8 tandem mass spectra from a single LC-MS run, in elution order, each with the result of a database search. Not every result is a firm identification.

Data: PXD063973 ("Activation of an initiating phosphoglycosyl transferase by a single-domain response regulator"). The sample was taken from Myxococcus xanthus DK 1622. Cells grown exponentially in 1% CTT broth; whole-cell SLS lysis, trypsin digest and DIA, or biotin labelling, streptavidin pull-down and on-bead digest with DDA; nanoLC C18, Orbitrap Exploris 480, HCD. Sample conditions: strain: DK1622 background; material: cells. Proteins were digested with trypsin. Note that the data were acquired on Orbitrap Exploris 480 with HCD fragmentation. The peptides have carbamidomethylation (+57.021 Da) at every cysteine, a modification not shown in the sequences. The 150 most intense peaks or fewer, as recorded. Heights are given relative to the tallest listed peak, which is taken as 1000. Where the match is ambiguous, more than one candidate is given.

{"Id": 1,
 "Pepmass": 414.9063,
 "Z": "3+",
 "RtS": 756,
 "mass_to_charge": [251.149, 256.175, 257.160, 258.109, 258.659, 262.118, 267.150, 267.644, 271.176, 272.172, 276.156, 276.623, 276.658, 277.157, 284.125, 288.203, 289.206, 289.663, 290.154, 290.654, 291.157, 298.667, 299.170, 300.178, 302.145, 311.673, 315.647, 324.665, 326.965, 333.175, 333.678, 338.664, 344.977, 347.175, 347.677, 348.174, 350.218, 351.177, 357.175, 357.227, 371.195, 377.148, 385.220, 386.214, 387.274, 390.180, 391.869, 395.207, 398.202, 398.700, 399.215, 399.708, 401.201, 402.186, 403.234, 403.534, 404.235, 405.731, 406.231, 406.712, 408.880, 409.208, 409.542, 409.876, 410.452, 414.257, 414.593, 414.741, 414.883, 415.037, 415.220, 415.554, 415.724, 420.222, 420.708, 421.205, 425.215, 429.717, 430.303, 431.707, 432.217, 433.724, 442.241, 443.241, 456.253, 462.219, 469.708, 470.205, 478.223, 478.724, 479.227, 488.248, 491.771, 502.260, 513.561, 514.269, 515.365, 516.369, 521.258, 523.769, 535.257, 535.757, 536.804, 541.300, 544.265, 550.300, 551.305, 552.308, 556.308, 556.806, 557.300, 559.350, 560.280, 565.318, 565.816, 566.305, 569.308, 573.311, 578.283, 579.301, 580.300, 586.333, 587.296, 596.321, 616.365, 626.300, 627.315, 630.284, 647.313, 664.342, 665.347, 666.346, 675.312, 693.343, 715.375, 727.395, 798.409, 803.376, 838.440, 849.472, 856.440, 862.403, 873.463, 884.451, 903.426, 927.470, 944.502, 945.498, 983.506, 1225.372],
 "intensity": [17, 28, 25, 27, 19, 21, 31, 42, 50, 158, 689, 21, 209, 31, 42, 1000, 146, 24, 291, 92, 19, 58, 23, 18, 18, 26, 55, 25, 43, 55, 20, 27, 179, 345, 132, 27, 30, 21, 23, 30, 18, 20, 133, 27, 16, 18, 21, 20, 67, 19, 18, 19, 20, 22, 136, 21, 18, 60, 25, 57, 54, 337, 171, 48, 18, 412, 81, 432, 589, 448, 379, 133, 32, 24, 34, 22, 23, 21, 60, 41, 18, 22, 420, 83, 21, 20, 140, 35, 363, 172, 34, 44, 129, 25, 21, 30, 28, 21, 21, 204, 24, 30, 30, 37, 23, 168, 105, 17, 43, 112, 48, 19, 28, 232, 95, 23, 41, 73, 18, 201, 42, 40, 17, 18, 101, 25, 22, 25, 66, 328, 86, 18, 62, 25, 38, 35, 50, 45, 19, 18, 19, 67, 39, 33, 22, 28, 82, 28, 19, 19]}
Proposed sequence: LGKAEQGEALVK (confidence 0.85)
Chemical formula: C54H95N15O18 | Mass error: -0.7 ppm | Share of listed intensity explained: 9% | Bonds covered: 8 of 11
Annotation: y4 at 430.303, y5 at 559.350, y6 at 616.365, y8 at 873.463, y9 at 944.502, y10²⁺ at 536.804, y11²⁺ at 565.318, b9 at 884.451, y5-H2O²⁺ at 271.176, y6-NH3²⁺ at 300.178, y7-NH3 at 727.395, y8-NH3 at 856.440, y9-NH3 at 927.470, y11-H2O²⁺ at 556.308, y11-NH3²⁺ at 556.806, b8-H2O²⁺ at 398.202, b9-H2O²⁺ at 433.724, b8-H2O²⁺ M+1 at 398.700, y11²⁺ M+1 at 565.816, y9 M+1 at 945.498
Probably mixed in: RVEGHNFDIR [z=3] - b2 at 256.175, y2 at 288.203, b3 at 385.220, b4 at 442.241, y4 at 550.300, b5 at 579.301, y5 at 664.342, b6 at 693.343

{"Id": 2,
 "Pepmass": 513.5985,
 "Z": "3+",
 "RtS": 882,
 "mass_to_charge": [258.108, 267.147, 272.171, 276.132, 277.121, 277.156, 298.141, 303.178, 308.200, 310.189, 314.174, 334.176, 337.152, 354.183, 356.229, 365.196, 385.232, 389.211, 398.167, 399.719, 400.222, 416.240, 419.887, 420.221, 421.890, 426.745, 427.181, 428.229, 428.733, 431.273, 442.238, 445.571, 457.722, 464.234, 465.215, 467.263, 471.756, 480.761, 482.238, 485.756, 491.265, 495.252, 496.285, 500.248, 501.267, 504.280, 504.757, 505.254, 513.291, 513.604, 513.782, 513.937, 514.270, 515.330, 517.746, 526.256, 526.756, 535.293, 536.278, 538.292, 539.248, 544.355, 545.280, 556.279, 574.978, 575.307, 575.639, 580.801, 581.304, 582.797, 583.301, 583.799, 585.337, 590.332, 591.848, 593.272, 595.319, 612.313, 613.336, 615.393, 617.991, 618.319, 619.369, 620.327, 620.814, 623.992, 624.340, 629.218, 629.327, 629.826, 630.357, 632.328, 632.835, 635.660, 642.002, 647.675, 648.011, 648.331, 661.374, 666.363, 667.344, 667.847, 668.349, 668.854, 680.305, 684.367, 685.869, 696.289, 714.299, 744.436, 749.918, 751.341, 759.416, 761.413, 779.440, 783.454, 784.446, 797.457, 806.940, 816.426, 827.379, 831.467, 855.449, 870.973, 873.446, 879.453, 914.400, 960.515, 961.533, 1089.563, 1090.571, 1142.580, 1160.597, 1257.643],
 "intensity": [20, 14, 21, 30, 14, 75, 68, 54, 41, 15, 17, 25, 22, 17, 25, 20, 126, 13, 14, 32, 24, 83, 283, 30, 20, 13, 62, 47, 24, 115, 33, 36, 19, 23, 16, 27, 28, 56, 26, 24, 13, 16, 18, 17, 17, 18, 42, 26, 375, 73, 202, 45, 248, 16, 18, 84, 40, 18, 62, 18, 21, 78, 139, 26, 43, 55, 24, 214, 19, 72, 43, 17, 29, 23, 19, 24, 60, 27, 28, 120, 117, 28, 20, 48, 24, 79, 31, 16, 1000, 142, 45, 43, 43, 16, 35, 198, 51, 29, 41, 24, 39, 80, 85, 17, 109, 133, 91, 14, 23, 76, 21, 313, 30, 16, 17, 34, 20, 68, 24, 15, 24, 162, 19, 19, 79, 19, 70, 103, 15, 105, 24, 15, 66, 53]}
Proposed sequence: GFAVLHDQQDRPR (confidence 0.80)
Annotation: y2 at 272.171, y7²⁺ at 457.722, y8²⁺ at 526.256, y9²⁺ at 582.797, y10²⁺ at 632.328, y10³⁺ at 421.890, y11²⁺ at 667.847, y11³⁺ at 445.571, b3 at 276.132, y8-NH3²⁺ at 517.746, y8²⁺ M+1 at 526.756, y9²⁺ M+1 at 583.301, y9²⁺ M+2 at 583.799, y10²⁺ M+1 at 632.835, y11²⁺ M+1 at 668.349, y11²⁺ M+2 at 668.854
Probably mixed in: LAEQNKIPAEESEAIKQR [z=4] - y2 at 303.178, y3 at 431.273, y4 at 544.355, y5 at 615.393, b6 at 684.367, y6 at 744.436, y7 at 831.467, y11 at 1257.643

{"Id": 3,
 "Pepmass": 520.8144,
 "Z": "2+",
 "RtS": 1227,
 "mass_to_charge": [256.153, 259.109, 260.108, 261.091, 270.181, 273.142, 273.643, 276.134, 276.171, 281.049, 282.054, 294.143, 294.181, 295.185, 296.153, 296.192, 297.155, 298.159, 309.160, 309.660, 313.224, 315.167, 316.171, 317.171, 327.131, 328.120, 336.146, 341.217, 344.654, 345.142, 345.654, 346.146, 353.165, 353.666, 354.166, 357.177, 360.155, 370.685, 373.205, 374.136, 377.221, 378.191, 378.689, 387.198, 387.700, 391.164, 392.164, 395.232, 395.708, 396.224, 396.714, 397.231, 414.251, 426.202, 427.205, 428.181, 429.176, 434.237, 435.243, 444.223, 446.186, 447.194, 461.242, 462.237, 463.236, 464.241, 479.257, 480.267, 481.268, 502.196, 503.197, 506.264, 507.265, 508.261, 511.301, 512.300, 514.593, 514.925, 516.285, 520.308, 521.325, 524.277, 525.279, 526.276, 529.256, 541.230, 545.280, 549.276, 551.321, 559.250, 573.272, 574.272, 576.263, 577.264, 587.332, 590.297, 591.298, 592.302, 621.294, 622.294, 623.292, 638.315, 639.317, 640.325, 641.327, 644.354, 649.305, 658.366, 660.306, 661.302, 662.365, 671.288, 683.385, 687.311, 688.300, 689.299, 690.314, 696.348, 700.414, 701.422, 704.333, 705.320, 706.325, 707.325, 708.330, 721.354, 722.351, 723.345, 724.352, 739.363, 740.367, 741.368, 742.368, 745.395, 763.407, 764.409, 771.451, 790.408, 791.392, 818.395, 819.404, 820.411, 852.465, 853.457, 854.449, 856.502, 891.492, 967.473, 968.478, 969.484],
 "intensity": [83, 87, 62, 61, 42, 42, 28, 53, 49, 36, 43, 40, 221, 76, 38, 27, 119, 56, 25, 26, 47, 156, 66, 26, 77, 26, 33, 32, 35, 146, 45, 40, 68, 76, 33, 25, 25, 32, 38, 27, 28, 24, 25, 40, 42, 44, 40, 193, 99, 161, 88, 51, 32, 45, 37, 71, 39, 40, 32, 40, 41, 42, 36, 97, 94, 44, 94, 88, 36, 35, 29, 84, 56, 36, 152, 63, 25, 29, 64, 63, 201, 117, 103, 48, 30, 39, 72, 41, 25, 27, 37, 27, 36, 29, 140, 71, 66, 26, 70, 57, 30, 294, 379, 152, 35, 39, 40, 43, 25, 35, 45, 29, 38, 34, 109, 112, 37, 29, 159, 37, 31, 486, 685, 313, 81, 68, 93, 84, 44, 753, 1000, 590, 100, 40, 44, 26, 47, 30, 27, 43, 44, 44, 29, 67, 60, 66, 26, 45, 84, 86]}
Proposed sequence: not identified
A peptide near this m/z would explain some peaks: GKEFQDITNETFK [z=3] - y2 at 294.181, b3 at 315.167, y3 at 395.232, b4 at 462.237, b5 at 590.297, y5 at 638.315, b6 at 705.320, y6 at 739.363, y8 at 967.473

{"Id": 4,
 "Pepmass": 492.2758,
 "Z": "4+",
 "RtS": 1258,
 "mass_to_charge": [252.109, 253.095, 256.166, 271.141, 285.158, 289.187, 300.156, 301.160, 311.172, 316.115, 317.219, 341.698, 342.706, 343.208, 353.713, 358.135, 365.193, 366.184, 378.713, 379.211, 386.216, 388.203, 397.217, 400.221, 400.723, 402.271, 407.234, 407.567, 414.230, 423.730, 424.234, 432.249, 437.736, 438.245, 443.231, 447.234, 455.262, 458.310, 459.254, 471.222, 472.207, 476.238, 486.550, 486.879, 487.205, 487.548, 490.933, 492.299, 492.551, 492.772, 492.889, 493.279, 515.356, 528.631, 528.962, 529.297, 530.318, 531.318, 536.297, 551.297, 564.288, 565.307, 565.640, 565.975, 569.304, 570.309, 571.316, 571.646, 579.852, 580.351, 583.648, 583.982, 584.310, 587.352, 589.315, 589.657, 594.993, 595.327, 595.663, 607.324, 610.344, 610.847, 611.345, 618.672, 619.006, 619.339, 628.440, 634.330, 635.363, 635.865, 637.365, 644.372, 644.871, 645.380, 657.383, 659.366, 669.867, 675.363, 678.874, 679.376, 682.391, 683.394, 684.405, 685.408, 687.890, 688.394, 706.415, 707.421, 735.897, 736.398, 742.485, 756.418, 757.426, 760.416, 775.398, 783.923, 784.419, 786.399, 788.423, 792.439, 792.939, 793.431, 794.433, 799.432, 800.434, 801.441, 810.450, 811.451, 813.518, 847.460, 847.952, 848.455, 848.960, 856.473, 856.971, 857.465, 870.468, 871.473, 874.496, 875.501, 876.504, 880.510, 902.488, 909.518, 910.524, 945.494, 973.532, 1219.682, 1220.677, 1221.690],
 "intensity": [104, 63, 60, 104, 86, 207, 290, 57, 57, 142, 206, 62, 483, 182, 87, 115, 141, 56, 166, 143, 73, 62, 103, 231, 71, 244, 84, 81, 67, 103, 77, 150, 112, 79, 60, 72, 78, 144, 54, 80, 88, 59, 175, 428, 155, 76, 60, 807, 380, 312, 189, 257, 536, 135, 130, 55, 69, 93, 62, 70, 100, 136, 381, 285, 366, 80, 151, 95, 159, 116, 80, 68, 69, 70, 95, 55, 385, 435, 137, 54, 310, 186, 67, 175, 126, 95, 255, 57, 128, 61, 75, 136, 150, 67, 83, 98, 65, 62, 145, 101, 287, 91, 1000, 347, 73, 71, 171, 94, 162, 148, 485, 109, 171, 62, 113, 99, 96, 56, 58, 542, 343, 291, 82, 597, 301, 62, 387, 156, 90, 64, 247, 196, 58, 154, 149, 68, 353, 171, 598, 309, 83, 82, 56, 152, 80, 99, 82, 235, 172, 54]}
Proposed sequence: none found

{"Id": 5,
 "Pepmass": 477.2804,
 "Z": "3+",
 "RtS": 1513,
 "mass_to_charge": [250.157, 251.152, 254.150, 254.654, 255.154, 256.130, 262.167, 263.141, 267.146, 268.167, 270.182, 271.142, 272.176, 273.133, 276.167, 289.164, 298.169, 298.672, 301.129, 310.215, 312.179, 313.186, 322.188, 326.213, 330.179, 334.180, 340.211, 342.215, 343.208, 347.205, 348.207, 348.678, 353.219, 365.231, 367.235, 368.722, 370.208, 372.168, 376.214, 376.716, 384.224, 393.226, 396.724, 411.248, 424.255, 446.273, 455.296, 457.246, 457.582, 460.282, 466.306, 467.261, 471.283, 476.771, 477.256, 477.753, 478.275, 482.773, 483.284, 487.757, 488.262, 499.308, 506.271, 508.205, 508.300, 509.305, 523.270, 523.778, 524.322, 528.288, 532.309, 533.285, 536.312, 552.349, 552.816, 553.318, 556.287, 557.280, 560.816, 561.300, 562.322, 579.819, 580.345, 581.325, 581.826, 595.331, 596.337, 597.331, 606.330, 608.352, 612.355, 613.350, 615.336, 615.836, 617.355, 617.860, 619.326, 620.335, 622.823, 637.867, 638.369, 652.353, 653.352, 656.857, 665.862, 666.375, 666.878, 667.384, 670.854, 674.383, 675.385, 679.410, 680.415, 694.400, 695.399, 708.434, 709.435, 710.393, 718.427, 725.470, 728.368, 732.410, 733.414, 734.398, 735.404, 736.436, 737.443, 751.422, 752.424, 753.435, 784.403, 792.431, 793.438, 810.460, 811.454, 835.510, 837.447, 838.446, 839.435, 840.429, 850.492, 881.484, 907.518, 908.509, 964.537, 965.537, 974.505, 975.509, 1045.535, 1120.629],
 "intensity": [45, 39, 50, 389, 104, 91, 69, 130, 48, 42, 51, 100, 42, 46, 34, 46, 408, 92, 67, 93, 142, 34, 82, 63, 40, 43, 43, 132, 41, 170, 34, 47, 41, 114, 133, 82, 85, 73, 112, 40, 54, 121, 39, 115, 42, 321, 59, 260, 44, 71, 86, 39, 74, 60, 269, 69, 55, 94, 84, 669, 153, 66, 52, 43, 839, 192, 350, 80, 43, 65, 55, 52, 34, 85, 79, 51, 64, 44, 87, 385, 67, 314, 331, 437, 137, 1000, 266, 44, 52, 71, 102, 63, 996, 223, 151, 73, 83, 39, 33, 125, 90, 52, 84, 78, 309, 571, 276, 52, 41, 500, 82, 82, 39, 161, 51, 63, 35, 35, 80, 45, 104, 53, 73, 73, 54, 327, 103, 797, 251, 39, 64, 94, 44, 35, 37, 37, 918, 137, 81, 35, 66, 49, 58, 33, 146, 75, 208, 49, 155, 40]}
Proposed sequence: unidentified
A peptide near this m/z would explain some peaks: TTALAHYLDVATR [z=3] - y2 at 276.167, y3 at 347.205, y4 at 446.273, y5 at 561.300, y6 at 674.383, y7 at 837.447, y8 at 974.505

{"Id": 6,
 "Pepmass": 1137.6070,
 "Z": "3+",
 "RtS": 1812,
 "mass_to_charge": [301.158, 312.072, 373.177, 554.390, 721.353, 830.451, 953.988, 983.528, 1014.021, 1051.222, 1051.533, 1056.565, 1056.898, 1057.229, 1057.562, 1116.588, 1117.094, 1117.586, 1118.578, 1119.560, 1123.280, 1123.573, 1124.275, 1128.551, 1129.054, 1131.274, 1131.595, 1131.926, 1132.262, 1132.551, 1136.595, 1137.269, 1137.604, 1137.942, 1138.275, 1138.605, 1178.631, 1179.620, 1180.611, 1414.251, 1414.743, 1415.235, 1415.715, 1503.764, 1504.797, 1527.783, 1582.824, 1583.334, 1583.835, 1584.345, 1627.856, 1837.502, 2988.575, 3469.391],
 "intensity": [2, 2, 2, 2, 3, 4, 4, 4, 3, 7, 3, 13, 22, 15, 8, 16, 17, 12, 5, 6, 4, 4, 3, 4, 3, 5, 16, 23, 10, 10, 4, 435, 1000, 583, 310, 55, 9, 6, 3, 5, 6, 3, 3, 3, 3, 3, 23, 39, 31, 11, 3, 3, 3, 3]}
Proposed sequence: not identified

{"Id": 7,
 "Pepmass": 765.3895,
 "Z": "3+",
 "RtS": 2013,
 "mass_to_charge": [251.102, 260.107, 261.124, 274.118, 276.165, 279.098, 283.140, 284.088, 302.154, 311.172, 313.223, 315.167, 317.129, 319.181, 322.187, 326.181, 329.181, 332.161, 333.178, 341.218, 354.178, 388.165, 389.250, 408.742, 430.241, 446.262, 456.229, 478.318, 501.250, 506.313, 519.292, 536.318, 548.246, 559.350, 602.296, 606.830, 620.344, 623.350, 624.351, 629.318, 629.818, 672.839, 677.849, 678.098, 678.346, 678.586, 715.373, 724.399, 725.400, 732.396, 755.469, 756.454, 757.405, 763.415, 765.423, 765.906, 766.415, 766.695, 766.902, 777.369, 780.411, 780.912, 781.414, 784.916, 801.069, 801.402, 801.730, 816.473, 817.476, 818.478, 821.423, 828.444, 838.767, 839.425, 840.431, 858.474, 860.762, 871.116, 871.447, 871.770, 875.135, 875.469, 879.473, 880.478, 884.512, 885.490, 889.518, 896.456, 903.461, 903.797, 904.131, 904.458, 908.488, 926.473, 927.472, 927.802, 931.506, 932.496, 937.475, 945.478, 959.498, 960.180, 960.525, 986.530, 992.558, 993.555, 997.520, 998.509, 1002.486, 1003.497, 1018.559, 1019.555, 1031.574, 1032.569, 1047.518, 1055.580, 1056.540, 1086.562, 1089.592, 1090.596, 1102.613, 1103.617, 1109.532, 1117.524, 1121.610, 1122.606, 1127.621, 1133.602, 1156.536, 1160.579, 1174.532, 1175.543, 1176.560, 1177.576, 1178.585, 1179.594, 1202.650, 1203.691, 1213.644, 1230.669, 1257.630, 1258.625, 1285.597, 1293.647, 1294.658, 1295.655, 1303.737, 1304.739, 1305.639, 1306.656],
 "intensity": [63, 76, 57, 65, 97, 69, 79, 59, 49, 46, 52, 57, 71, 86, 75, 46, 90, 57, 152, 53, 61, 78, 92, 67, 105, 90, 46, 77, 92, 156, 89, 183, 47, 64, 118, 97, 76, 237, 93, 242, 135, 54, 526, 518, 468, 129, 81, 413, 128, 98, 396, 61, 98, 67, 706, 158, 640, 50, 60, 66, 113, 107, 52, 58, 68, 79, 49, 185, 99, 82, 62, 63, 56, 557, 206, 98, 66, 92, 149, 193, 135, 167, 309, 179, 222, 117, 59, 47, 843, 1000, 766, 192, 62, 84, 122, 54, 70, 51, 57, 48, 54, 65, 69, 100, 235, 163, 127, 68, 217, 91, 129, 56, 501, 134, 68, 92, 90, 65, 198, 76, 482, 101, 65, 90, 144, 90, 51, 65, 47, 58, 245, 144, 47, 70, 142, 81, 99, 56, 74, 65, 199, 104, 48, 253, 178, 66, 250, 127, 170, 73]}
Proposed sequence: unknown
A peptide near this m/z would explain some peaks: AILAHPEFIEGDYDTSFLTR [z=3] - y2 at 276.165, y3 at 389.250, y4 at 536.318, y5 at 623.350, y6 at 724.399, y7 at 839.425, b8 at 879.473, b9 at 992.558, y8 at 1002.486, y10 at 1174.532, b12 at 1293.647

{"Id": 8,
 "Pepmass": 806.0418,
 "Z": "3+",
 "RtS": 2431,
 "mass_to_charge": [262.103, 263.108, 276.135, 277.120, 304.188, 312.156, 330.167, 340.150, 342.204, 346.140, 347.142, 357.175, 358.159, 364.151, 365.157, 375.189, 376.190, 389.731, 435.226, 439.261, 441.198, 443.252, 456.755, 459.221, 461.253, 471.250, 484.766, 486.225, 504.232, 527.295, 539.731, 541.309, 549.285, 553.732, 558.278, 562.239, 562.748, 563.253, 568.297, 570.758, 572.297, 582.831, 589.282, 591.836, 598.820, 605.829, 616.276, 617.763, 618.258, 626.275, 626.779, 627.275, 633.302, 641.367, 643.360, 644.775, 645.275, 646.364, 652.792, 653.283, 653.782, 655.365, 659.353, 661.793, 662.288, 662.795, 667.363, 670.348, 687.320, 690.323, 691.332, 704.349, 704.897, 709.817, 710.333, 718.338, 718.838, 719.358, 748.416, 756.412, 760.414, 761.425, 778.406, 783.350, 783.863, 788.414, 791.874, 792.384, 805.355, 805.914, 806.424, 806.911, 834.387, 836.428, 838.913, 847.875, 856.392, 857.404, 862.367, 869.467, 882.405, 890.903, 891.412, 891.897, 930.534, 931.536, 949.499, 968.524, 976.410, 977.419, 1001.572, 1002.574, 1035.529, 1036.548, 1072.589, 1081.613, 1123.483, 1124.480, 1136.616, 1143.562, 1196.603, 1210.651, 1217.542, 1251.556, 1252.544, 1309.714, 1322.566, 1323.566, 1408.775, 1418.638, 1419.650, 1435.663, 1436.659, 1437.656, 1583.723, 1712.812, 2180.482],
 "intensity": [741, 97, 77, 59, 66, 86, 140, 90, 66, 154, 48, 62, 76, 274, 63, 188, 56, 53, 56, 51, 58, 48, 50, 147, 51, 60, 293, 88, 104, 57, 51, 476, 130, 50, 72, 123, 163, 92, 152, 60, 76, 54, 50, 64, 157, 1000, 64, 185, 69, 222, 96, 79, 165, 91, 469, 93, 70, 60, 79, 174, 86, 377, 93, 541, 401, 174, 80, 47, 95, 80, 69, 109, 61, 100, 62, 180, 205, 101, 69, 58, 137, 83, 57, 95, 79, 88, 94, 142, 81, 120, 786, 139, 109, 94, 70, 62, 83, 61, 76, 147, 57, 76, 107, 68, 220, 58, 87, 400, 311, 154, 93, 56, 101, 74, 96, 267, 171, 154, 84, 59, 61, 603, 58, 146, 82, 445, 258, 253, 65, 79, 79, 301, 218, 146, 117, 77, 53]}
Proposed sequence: unknown
A peptide near this m/z would explain some peaks: LREMIPEVLEVVSV [z=2] - y3 at 304.188, b5 at 643.360, b8 at 968.524, b9 at 1081.613, b10 at 1210.651, b11 at 1309.714